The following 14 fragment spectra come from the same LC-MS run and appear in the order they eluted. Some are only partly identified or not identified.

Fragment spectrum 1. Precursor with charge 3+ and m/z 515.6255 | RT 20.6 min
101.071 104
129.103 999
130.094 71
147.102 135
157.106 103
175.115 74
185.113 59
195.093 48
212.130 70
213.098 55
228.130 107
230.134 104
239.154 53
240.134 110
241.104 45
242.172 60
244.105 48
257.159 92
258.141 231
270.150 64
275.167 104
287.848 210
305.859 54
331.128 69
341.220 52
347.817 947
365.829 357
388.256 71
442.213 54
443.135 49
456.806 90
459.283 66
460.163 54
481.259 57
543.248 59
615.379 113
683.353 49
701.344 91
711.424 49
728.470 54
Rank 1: TKSDQEKLGVAIQK, 0.90
Calculated mass: 1543.8570 Da
Precursor error: -1.5 ppm
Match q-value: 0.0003
Protein match: Elongation factor G (fusA, Q8NT19)
Order taken from the database: T1-K7, G9-V10, Q13-K14
Peaks accounted for: immonium Q 101.071, y1-H2O 129.103, y2-H2O 257.159, y2-NH3 258.141, y2 275.167, y3 388.256, y4 459.283, b5-NH3 543.248, y6 615.379, y7-NH3 711.424, y7 728.470

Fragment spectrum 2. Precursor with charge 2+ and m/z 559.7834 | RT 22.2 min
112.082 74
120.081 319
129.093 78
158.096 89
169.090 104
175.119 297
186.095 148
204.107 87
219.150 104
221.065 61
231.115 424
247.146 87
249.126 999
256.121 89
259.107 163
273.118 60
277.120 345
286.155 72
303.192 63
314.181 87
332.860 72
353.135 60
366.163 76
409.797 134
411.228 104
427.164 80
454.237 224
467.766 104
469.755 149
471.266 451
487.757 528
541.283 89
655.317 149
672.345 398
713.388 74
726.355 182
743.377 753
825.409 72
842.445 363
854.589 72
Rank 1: EFVANSPAGAR, 0.99
Calculated mass: 1117.5516 Da
Precursor error: +0.6 ppm
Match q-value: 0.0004
Protein match: Phospho-2-dehydro-3-deoxyheptonate aldolase (Cgl2178, Q8NNL5)
Order taken from the database: E1-F2, N5-S6, P7-A10
Peaks accounted for: immonium F 120.081, y1 175.119, internal FV-CO 219.150, internal FV 247.146, a2 249.126, b2-H2O 259.107, internal ANS 273.118, b2 277.120, y3-NH3 286.155, y5-NH3 454.237, y5 471.266, y6-NH3 541.283, y7-NH3 655.317, y7 672.345, y8-NH3 726.355, y8 743.377, y9-NH3 825.409, y9 842.445

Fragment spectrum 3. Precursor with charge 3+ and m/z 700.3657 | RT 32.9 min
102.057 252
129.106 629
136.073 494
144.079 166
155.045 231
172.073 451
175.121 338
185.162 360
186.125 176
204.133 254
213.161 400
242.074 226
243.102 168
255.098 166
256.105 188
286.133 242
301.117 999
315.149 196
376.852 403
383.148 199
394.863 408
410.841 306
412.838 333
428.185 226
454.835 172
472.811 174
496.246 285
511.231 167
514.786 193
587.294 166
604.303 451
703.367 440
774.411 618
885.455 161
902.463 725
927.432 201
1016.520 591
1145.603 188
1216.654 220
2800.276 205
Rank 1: NGEVLVGQSAKNQAVTNVDR, 0.90
Calculated mass: 2098.0767 Da
Precursor error: -0.7 ppm
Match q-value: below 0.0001
Protein match: Chaperone protein DnaK (dnaK, Q8NLY6)
Order taken from the database: N1-G2, V4-K11, T16-D19
Peaks accounted for: a2 144.079, b2-NH3 155.045, b2 172.073, y1 175.121, internal VL 213.161, b3 301.117, b5-NH3 496.246, y5 604.303, y6 703.367, y7 774.411, y8-NH3 885.455, y8 902.463, y9 1016.520

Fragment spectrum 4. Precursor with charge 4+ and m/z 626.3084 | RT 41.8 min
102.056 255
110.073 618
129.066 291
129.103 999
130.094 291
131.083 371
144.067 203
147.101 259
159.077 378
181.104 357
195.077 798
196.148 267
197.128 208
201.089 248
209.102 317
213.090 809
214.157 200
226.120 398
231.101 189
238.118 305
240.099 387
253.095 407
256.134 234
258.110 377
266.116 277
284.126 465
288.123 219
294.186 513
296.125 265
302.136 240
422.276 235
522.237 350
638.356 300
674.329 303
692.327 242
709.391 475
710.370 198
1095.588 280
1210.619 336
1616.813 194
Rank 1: (+42.01)-TSAEQIVDPTAHDSGNKATDKFK, 0.99
Calculated mass: 2501.2034 Da
Precursor error: +0.4 ppm
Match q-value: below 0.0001
Protein match: Protocatechuate 3,4-dioxygenase beta subunit (Cgl2402, Q8NN11)
Order taken from the database: E4-D8, P9-A11, S14-K17, T19-D20, F22-K23
Peaks accounted for: immonium E 102.056, immonium H 110.073, y1-H2O 129.103, b1 144.067, b2-H2O 213.090, b2 231.101, b3-H2O 284.126, internal SAE 288.123, y2 294.186, b3 302.136, y3 422.276, internal PTAHD 522.237, y5 638.356, y12++ 674.329, y6 709.391, y10 1095.588, y11 1210.619, y15 1616.813

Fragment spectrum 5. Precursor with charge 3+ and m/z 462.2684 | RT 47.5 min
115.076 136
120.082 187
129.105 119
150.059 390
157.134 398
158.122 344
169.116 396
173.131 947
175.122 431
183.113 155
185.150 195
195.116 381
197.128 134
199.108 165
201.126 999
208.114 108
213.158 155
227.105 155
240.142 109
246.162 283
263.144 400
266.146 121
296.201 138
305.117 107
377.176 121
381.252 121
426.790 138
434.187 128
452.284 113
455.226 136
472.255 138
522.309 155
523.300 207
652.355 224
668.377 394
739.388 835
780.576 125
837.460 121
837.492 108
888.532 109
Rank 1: IVAPAPPAPVPEAR, 0.90
Calculated mass: 1383.7874 Da
Precursor error: -2.9 ppm
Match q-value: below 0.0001
Protein match: Murein biosynthesis protein MurJ (cgR_2978, A0AB72VF25)
Order taken from the database: I1-V2, A3-P4, P6-A8, P9-V10, P11-E12
Peaks accounted for: y1 175.122, b2 213.158, y2 246.162, b4 381.252, b5 452.284, y4-NH3 455.226, y4 472.255, y6 668.377

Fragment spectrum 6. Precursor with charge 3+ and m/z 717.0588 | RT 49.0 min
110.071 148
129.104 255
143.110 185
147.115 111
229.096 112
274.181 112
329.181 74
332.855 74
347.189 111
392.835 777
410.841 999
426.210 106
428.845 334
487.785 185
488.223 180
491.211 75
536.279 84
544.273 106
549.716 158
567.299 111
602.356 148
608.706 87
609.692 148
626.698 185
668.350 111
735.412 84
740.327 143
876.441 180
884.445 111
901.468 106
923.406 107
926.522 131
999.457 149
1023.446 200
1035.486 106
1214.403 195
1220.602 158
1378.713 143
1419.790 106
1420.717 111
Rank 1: GIIHDSREDLSPVKAALAEK, 0.60 / something unlisted, 0.40
Peaks accounted for: immonium H 110.071, y1-H2O 129.104, y1 147.115, y3-H2O 329.181, y3 347.189, b5 536.279, y6 602.356

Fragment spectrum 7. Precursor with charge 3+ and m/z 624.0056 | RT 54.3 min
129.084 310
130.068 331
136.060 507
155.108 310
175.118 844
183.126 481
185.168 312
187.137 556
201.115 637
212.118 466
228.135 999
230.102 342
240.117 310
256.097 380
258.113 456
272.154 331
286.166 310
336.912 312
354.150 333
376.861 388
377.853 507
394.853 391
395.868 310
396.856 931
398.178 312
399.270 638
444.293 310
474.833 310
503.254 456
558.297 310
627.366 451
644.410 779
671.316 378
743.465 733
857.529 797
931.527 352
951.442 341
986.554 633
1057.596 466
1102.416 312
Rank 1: NLSIQEQAENVELVKR, 0.90
Calculated mass: 1868.9956 Da
Precursor error: -0.3 ppm
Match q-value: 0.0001
Protein match: Inosine-5'-monophosphate dehydrogenase (guaB, Q8NSR5)
Order taken from the database: N1-L2, S3-Q7, E12-K15
Peaks accounted for: y1 175.118, b2 228.135, y5 644.410, y6 743.465, y7 857.529, y8 986.554, y9 1057.596

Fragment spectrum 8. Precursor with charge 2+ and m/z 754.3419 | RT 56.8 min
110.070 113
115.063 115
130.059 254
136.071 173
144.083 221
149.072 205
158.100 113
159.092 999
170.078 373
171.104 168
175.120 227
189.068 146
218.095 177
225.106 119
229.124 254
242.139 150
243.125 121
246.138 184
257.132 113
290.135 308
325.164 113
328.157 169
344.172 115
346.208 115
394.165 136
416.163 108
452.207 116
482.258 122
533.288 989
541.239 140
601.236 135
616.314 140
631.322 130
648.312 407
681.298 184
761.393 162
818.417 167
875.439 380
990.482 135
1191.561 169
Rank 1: WMNSNGGLDGMVAR, 0.90
Calculated mass: 1506.6708 Da
Precursor error: -1.0 ppm
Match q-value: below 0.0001
Protein match: Phosphoserine aminotransferase (serC, A4QCG9)
Order taken from the database: W1-N5, G10-A13
Peaks accounted for: immonium W 159.092, y1 175.120, internal GM 189.068, a2 290.135, y5 533.288, y6 648.312, y7 761.393, y8 818.417, y9 875.439

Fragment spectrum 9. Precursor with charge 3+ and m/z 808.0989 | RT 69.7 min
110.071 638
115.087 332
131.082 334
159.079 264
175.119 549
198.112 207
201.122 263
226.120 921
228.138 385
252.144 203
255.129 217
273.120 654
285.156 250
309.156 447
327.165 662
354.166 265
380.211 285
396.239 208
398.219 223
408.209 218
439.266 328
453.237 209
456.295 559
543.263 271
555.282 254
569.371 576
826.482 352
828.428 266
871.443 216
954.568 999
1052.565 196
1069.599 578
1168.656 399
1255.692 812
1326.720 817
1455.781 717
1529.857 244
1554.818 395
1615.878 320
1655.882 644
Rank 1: SANLGVPQTVEASVDKQEIPALR, 0.99
Calculated mass: 2421.2864 Da
Precursor error: -4.7 ppm
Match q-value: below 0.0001
Protein match: ABC-type dipeptide/oligopeptide/nickel transport systems, periplasmic components (Cgl1099, Q8NRF0)
Order taken from the database: S1-A2, L4-Q8, Q17-E18, P20-L22
Peaks accounted for: a2 131.082, b2 159.079, y1 175.119, internal TV 201.122, b3 273.120, internal NLG 285.156, internal PQT-H2O 309.156, internal PQT 327.165, y4-NH3 439.266, y4 456.295, y5 569.371, y7 826.482, y8 954.568, y9-NH3 1052.565, y9 1069.599, y10 1168.656, y11 1255.692, y12 1326.720, y13 1455.781, y14 1554.818, y15 1655.882

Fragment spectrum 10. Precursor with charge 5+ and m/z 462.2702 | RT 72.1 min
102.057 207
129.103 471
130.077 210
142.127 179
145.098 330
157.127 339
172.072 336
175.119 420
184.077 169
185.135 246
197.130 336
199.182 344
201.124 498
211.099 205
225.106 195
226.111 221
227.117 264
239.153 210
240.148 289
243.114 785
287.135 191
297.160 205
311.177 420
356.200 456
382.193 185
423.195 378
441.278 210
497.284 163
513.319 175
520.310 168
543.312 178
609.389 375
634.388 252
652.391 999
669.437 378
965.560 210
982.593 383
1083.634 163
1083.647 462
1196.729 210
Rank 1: LINGAIEDLTAITGQKPQLRR, 0.90
Calculated mass: 2306.3070 Da
Precursor error: +3.3 ppm
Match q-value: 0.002
Protein match: Large ribosomal subunit protein uL5 (rplE, Q8NSZ2)
Order taken from the database: L1-T10, G14-R20
Peaks accounted for: y1 175.119, a2 199.182, internal TGQ 287.135, y11++ 634.388, y5-NH3 652.391, y8-NH3 965.560, y8 982.593, y9 1083.634, y10 1196.729

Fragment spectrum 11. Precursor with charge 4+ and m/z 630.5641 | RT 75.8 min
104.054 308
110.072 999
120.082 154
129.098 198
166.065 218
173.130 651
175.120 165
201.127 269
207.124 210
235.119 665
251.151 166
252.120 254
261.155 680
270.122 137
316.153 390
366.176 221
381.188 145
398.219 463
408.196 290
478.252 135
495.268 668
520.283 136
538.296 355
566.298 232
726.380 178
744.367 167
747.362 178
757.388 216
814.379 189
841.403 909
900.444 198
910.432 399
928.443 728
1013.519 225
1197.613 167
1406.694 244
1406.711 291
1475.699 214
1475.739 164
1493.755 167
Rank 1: SLDLHPERTIEDSIVGMMPHNK, 0.90
Calculated mass: 2518.2308 Da
Precursor error: -1.4 ppm
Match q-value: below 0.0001
Protein match: Large ribosomal subunit protein uL13 (rplM, Q8NST6)
Order taken from the database: S1-L2, L4-H5, P6-D12, I14-V15, G16-M18, N21-K22
Peaks accounted for: immonium M 104.054, immonium H 110.072, a2 173.130, b2 201.127, internal HP-CO 207.124, internal HP 235.119, internal LH 251.151, y2 261.155, b3 316.153, y3-NH3 381.188, y3 398.219, y4-NH3 478.252, y4 495.268, b5 566.298, internal PERTIE 726.380, b13++ 747.362, y7 814.379, b12 1406.694, b13-H2O 1475.699, b13 1493.755

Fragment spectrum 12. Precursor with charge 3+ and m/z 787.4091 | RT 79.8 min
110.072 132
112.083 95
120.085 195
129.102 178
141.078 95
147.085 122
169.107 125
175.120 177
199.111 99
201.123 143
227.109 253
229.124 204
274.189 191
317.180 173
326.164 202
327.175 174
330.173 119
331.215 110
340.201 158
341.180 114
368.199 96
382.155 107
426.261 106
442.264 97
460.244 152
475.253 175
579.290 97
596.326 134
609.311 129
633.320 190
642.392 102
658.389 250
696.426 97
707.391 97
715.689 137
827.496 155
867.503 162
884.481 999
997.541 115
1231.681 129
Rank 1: SSGSDSKPGGGVISFLPEVVGEVR, 0.90
Calculated mass: 2359.2020 Da
Precursor error: +1.5 ppm
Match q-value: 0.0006
Protein match: Protein translocase subunit SecE (secE, H7C6C7)
Order taken from the database: S1-I13, S14-L16, P17-E18, G21-E22
Peaks accounted for: y1 175.120, y2 274.189, internal KPGG 340.201, y4 460.244, y6 658.389, y8 884.481, y11 1231.681

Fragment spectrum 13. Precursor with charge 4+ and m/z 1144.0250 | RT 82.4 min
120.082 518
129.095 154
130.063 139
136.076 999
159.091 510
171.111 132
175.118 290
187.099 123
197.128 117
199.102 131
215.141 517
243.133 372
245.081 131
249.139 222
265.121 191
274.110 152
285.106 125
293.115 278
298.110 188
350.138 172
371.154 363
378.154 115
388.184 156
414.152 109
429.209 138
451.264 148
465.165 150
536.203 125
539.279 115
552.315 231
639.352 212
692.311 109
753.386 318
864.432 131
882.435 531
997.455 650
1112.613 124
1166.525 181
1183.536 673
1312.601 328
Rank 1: ELYEADYADVFKGDKQWQELDVPTGDTFEWDENSTYIR, 0.90
Calculated mass: 4572.0557 Da
Precursor error: +3.3 ppm
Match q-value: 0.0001
Protein match: Aconitate hydratase A (acn, Q8NQ98)
Order taken from the database: E1-L2, Y3-E29, Y36-I37
Peaks accounted for: immonium F 120.082, immonium Y 136.076, immonium W 159.091, y1 175.118, internal VP 197.128, a2 215.141, b2 243.133, internal YE 293.115, internal PTGD 371.154, b3-H2O 388.184, internal GDKQ 429.209, y3 451.264, y4 552.315, y5 639.352, y6 753.386, y7-H2O 864.432, y7 882.435, y8 997.455, y9-NH3 1166.525, y9 1183.536

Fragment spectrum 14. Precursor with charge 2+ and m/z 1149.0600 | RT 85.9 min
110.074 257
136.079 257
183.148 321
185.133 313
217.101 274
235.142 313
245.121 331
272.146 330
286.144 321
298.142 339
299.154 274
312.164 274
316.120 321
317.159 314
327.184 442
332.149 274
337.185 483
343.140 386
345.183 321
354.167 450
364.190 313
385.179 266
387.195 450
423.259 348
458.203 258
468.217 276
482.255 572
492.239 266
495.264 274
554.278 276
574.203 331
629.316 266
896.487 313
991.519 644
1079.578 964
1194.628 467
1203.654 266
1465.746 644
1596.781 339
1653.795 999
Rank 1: GSGLDTLGMAAEDALSTQGFLSR, 0.60 / something unlisted, 0.40
Peaks accounted for: y2-NH3 245.121, internal GLD 286.144, y9-NH3 991.519, y10 1079.578, y11 1194.628, y14 1465.746, y15 1596.781, y16 1653.795

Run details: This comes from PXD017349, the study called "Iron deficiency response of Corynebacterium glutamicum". Sample species: Corynebacterium glutamicum ATCC 13032. The sample: strain: ATCC 13032; genotype: wild type; material: cells; medium: glucose minimal medium; time: late exponential phase; treatment: regular iron; dose: 36 µM iron. Proteins were digested with trypsin. The experiment used TripleTOF 6600 as its mass spectrometer.